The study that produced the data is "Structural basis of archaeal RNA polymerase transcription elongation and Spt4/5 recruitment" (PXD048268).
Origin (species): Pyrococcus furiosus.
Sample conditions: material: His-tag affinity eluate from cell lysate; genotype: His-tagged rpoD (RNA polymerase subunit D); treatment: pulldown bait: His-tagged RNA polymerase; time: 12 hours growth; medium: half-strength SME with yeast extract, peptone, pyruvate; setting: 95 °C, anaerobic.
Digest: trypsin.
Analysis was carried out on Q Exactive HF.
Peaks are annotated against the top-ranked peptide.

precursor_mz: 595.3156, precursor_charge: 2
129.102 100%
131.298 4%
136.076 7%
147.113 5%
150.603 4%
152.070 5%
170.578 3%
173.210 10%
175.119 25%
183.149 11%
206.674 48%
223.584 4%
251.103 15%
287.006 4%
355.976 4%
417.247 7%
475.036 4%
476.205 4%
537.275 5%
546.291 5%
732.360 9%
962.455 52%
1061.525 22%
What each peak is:
175.119  y1
417.247  y3
546.291  y4
732.360  y5
962.455  y7
1061.525  y8
Best hit: KVTEWELER (very high)
Modifications: none
Elemental formula: C53H84N14O17
Monoisotopic mass: 1188.6139 Da
Intensity explained: 33%
Backbone bonds with an ion: 6 of 8
Source protein: Glutamine synthetase (glnA, Q05907)
Precursor neutral mass: 1188.617 Da
Order not shown by the fragments: T3-E4, L7-E8